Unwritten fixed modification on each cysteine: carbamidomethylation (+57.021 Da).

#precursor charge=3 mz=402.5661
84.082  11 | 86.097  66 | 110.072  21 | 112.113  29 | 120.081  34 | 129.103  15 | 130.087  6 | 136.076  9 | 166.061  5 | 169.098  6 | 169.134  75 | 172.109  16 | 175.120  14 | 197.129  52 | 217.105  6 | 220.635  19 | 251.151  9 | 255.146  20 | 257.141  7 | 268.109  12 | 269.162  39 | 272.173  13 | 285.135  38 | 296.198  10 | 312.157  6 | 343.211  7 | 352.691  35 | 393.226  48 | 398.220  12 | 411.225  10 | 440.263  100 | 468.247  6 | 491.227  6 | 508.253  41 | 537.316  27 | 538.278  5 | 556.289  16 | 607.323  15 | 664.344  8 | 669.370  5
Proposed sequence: FHLTGIPPAPR (99%)
Molecular formula: C57H88N16O13; Monoisotopic mass: 1204.6717 Da; Precursor error: +4.0 ppm; Explained intensity: 54%; Backbone bonds with an ion: 8 of 10; Order not shown by the fragments: F1-H2, T4-G5
Fragment ions:
175.12  y1+
272.17  y2+
343.21  y3+
172.11  y3++
440.26  y4+
220.64  y4++
537.32  y5+
269.16  y5++
285.14  b2+
398.22  b3+
556.29  b5+
669.37  b6+
255.15  y2-NH3+
538.28  b5-H2O+
257.14  a2+
169.10  internal-PA
251.15  internal-HL
86.10  immonium L/I
110.07  immonium H
120.08  immonium F

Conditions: Species in the dataset: Candidatus Kuenenia stuttgartensis and Candidatus Brocadia sapporoensis. The digesting enzyme was trypsin. MS2 spectra: HCD, acquired on Q Exactive.